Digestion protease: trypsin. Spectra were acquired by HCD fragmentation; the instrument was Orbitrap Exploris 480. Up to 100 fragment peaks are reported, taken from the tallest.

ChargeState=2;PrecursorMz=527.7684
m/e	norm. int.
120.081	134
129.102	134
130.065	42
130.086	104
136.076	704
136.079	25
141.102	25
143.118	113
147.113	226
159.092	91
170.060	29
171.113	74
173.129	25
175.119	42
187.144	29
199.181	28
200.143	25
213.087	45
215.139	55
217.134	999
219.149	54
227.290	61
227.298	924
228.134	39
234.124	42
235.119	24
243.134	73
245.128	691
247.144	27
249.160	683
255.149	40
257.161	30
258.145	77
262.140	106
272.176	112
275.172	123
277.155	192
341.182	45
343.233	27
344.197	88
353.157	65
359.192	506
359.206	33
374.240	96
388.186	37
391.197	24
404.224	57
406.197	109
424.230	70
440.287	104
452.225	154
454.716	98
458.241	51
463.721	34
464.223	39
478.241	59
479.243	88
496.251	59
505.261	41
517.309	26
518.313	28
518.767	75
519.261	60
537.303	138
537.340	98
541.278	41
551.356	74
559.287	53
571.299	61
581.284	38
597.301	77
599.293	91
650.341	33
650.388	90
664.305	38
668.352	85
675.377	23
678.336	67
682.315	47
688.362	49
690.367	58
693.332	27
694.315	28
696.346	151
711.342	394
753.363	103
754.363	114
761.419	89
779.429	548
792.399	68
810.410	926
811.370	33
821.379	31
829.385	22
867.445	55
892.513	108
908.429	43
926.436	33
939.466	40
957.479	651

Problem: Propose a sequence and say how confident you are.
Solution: PFVNTHPDK
Confidence: almost certain, 99%

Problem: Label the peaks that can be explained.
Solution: 120.081 is Imm-F, 129.102 is y1-H2O, 130.086 is y1-NH3, 147.113 is y1, 213.087 is internal-PD, 217.134 is a2, 219.149 is internal-FV-CO, 235.119 is internal-HP, 245.128 is b2, 247.144 is internal-FV, 262.140 is y2, 341.182 is y3-H2O, 344.197 is b3, 353.157 is internal-NTH, 359.192 is y3, 452.225 is internal-VNTH, 454.716 is b8++, 458.241 is b4, 478.241 is y4-H2O, 479.243 is y8++, 496.251 is y4, 518.767 is parent-H2O++, 519.261 is parent-NH3++, 541.278 is b5-H2O, 559.287 is b5, 597.301 is y5, 668.352 is a6, 678.336 is b6-H2O, 693.332 is y6-H2O, 694.315 is y6-NH3, 696.346 is b6, 711.342 is y6, 792.399 is y7-H2O, 810.410 is y7, 908.429 is b8, 939.466 is y8-H2O, 957.479 is y8

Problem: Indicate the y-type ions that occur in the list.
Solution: y1, y2, y3, y4, y5, y6, y7 and y8.